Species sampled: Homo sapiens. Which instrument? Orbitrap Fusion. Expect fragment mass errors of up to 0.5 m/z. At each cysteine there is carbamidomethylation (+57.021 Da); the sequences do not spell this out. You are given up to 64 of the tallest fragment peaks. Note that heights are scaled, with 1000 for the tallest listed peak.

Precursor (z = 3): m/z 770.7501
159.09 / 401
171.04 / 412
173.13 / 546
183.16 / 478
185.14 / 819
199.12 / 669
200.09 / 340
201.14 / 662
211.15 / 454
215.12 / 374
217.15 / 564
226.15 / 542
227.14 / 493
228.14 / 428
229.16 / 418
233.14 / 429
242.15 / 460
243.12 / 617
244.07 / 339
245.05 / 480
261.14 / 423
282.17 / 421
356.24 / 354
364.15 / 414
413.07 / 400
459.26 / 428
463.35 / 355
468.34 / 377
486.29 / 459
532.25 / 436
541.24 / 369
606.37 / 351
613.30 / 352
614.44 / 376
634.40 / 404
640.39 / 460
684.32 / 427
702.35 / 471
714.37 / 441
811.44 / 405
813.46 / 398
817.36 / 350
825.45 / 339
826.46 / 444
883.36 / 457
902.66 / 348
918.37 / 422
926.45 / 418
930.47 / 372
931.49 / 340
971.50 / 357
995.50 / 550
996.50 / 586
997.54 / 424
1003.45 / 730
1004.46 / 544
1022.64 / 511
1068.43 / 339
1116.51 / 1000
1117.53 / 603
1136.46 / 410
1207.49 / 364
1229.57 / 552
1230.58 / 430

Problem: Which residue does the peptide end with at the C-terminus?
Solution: Arginine, R.

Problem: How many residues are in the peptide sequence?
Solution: 20 residues in total.

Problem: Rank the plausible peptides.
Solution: QSLFLELLHILSVDSEGFPR[Label:13C(6)15N(4)]
Confidence: 99%
Runners-up: nothing close

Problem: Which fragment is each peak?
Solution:
y1	185.14
y2	282.17
y4	486.29
y6	702.35
y7	817.36
y9	1003.45
y10	1116.51
y11	1229.57
y9 isotope	1004.46
y10 isotope	1117.53
y11 isotope	1230.58

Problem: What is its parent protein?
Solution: Integrator complex assembly factor BRAT1 (BRAT1, Q6PJG6), residues 590 to 609.

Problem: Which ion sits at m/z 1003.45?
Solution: Peak m/z 1003.45 -> y9: the last 9 residues (SVDSEGFPR), charge 1+.

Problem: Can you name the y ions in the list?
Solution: y1, y2, y4, y6, y7, y9, y10 and y11.

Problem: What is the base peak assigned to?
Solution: m/z 1116.51 is due to y10, that is, the last 10 residues (LSVDSEGFPR), charge 1+.